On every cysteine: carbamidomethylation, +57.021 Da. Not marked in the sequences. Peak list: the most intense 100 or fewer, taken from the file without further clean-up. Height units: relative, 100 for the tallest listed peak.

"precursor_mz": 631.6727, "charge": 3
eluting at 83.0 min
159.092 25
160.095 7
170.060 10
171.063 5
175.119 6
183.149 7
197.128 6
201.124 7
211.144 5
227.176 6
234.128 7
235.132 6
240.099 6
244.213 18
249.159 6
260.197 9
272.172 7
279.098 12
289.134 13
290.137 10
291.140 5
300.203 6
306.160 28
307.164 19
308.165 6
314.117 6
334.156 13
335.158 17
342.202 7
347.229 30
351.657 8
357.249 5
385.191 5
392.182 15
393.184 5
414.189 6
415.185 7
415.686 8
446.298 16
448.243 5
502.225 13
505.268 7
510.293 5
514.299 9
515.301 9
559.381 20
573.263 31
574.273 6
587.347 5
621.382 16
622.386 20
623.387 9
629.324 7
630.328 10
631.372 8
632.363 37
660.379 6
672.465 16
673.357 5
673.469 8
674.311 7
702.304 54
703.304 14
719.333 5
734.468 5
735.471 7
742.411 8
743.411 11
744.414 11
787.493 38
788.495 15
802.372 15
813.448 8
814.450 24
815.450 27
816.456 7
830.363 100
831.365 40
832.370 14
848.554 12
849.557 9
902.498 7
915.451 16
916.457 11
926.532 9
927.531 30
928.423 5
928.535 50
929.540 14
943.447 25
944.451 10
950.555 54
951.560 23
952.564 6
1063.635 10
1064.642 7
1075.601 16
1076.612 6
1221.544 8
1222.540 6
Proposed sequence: SREEAEQIYDILVSIK
P(correct): 99%
Modified residues: none | Monoisotopic mass: 1891.9891 Da | Precursor error: +3.8 ppm | Share of listed intensity explained: 48% | Cleavages seen: 11 of 15 | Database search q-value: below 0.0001 | Taxon: Entamoeba histolytica | Precursor neutral mass: 1891.996 Da | Residues whose order the peaks leave open: S1-E4, I15-K16
Explained peaks:
830.363,b7
950.555,y8
702.304,b6
831.365,b7 13C
787.493,y7
573.263,b5
347.229,y3
943.447,b8
951.560,y8 13C
559.381,y5
915.451,a8
672.465,y6
446.298,y4
392.182,int IYD
788.495,y7 13C
802.372,a7
703.304,b6 13C
832.370,b7 13C2
502.225,b4
916.457,a8 13C
1063.635,y9
944.451,b8 13C
260.197,y2
351.657,b6^2+
1221.544,b10
415.686,b7^2+
673.469,y6 13C
674.311,a6
342.202,int DIL
1064.642,y9 13C
505.268,int IYDI
1222.540,b10 13C
952.564,y8 13C2
587.347,y10-H2O^2+
393.184,int IYD 13C
Probable second peptide in the scan: WFLALDEIPR, charge 2, m/z 630.34; its peaks: y1 175.119, y2 272.172, b2 334.156, y4 514.299, y5 629.324, y6 742.411, y7 813.448, y8 926.532

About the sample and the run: This sample is of Entamoeba histolytica HM-1:IMSS origin. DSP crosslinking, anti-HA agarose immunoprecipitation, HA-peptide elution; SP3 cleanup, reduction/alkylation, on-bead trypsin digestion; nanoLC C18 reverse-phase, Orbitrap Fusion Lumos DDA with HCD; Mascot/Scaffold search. The sample: strain: HM-1:IMSS; material: trophozoites; genotype: empty vector (pEhEx-HA mock); treatment: DSP crosslinking; medium: BIS medium; extract: anti-HA co-immunoprecipitation eluate. Cleaved with trypsin. Spectrometer: Orbitrap Fusion Lumos.